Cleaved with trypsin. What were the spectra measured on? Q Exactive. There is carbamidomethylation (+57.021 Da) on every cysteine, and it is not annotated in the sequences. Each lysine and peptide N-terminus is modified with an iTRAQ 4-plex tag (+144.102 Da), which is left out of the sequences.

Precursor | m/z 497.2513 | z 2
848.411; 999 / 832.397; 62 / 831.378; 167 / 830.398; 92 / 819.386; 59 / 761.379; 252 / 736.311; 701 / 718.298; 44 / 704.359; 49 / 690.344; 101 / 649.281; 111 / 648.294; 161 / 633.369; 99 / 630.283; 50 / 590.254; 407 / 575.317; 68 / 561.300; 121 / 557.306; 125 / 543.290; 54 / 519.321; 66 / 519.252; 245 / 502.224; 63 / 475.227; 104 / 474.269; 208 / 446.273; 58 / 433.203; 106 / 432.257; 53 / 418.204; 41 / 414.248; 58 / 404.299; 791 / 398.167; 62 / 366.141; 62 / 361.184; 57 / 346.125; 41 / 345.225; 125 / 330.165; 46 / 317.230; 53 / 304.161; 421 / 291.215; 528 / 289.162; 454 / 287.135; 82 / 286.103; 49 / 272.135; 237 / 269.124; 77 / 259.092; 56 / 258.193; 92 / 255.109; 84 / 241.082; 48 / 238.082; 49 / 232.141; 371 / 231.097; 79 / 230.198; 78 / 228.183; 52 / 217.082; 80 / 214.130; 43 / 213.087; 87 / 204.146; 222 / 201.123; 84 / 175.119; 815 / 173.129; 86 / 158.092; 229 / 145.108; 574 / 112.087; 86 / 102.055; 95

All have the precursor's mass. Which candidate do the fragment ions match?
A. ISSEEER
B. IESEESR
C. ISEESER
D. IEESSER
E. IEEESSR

Option A.

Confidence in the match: secure, 99%
Fragment ions: 102.055 immonium E; 112.087 immonium R-17; 145.108 intact tag; 158.092 y1-17; 175.119 y1; 230.198 a1; 258.193 b1; 287.135 y2-17; 304.161 y2; 317.230 a2; 345.225 b2; 346.125 internal SEE; 414.248 b3-18; 432.257 b3; 433.203 y3; 543.290 b4-18; 561.300 b4; 649.281 y5; 690.344 b5; 718.298 y6-18; 736.311 y6; 819.386 b6